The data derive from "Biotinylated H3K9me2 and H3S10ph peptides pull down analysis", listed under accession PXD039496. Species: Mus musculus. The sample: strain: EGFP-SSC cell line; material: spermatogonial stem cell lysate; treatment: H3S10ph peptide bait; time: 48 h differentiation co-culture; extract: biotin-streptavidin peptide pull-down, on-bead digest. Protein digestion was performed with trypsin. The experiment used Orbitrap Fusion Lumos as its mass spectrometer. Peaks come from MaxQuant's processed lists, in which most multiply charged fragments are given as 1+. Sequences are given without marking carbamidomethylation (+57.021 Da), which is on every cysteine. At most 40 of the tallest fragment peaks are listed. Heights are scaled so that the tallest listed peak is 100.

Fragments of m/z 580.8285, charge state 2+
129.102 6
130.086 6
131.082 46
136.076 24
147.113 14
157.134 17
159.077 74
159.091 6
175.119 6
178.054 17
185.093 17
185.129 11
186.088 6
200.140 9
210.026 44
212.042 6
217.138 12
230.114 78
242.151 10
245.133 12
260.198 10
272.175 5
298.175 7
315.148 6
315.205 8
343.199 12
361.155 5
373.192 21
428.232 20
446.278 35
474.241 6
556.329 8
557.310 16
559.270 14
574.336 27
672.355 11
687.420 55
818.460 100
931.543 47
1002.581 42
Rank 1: SAALMIQWLK (firm, 99%)
Mass error: +0.1 ppm | Explained intensity: 82% | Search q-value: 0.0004 | Source protein: WD repeat-containing protein 43 (Wdr43, Q6ZQL4) | Species: Mus musculus | Observed mass: 1159.642 Da | Residues the ladder does not order: S1-A2
Fragment matches: y1-H2O (129.102), y1-NH3 (130.086), a2 (131.082), y1 (147.113), internal-AL-CO (157.134), b2 (159.077), imm. W (159.091), internal-AL (185.129), internal-LM-CO (217.138), b3 (230.114), internal-IQ (242.151), internal-LM (245.133), y2 (260.198), internal-QW (315.148), a4 (315.205), b4 (343.199), internal-MIQ (373.192), internal-IQW (428.232), y3 (446.278), b5 (474.241), y4-H2O (556.329), y4-NH3 (557.310), internal-MIQW (559.270), y4 (574.336), y5 (687.420), y6 (818.460), y7 (931.543), y8 (1002.581)